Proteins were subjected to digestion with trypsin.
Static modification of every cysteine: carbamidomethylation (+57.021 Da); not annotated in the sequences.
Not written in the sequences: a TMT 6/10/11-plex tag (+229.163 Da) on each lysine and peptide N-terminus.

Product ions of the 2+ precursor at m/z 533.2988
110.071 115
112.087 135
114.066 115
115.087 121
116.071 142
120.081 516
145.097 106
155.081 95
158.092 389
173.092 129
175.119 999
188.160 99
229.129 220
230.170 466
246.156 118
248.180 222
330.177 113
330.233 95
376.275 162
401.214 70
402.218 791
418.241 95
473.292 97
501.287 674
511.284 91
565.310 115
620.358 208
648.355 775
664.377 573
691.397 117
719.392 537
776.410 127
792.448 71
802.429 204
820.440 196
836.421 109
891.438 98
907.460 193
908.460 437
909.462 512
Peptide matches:
* GDVFATAR | 99%
PTMs: only the fixed ones | Precursor mass error: +1.2 ppm | Residues the ladder does not order: G1-D2
Matched peaks: 112.09 [immonium R-NH3] | 120.08 [immonium F] | 145.10 [int. AT-CO] | 155.08 [int. AT-H2O] | 158.09 [y1-NH3] | 173.09 [int. AT] | 175.12 [y1] | 229.13 [y2-NH3] | 230.17 [tag ion] | 246.16 [y2] | 330.18 [y3-NH3] | 401.21 [y4-NH3] | 402.22 [b2] | 418.24 [y4] | 473.29 [a3] | 501.29 [b3] | 565.31 [y5] | 620.36 [a4] | 648.36 [b4] | 664.38 [y6] | 691.40 [a5] | 719.39 [b5] | 792.45 [a6] | 802.43 [b6-H2O] | 820.44 [b6]